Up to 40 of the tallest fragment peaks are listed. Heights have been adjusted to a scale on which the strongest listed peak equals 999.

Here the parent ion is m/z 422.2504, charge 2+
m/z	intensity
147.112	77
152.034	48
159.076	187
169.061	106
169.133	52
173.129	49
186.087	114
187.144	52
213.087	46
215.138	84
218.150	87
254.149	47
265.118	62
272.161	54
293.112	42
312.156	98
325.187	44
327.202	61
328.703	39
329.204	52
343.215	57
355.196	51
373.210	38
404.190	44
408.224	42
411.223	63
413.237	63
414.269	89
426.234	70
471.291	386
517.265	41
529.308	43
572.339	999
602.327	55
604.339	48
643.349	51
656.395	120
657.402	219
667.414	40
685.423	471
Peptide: SAITGPVAK
Confidence: 0.99
Runners-up: none found
Calculated monoisotopic mass: 842.4862 Da
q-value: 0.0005
Protein match: Large ribosomal subunit protein uL14 (RPL23, P62829)
Residues: 115-123
Protein's organism: Homo sapiens
Precursor neutral mass: 842.486 Da
Residues the ladder does not order: S1-A2, P6-V7
Assigned peaks: 147.112: y1+; 159.076: b2+; 187.144: internal IT-CO; 215.138: internal IT; 218.150: y2+; 254.149: b3-H2O+; 272.161: b3+; 325.187: internal GPVA; 343.215: y7++; 355.196: b4-H2O+; 373.210: b4+; 414.269: y4+; 471.291: y5+; 572.339: y6+; 667.414: y7-H2O+; 685.423: y7+

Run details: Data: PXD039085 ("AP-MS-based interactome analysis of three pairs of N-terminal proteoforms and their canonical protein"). The biological material was derived from Homo sapiens. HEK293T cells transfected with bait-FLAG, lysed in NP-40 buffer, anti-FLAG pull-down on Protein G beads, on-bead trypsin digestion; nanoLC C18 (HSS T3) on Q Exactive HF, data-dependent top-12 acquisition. Sample details: strain: HEK293T; material: cells (anti-FLAG pull-down from lysate); treatment: bait PAIP1-FLAG canonical (full-length). The digest was prepared with trypsin. Data were collected with HCD fragmentation on Q Exactive HF.